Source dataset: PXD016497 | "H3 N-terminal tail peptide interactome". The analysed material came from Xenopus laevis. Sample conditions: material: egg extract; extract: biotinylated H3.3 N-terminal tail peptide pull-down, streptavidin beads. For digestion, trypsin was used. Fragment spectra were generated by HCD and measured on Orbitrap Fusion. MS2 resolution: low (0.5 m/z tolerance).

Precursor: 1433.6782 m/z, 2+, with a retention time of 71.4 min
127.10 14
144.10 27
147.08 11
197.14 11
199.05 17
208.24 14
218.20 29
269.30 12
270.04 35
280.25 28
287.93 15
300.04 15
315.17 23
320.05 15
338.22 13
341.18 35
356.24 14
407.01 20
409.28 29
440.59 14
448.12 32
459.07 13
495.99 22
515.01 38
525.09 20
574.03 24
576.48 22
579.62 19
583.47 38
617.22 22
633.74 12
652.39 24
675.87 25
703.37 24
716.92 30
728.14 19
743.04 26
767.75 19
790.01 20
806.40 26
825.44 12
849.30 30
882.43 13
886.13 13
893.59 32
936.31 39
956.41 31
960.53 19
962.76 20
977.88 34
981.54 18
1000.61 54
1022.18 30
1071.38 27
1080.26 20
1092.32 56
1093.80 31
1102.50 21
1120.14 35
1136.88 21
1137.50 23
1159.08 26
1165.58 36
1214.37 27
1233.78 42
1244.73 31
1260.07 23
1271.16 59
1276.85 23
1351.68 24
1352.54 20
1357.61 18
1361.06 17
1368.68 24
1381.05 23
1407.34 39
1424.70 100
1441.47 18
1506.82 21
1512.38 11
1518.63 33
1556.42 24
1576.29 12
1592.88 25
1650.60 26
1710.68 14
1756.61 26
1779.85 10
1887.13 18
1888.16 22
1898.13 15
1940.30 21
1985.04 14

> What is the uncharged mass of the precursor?
From (m/z − 1.00728) × 2 we get 2865.342 Da.

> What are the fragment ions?
147.08 -> y1, 218.20 -> y2, 806.40 -> y7, 893.59 -> y8, 1093.80 -> y10, 270.04 -> b2, 341.18 -> b3, 825.44 -> b7, 956.41 -> b8, 1071.38 -> b9, 1424.70 -> precursor-H2O^2

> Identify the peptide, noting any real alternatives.
1. RIAEEEPMDTDQGSTLLSSMQSEIAK (prob. 0.98)

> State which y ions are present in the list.
y1, y2, y7, y8 and y10.

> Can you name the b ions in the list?
b2, b3, b7, b8 and b9.

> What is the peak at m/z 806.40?
At m/z 806.40 the ion is y7, which denotes the last 7 residues (MQSEIAK), charge 1+.

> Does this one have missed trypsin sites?
1, located after R1.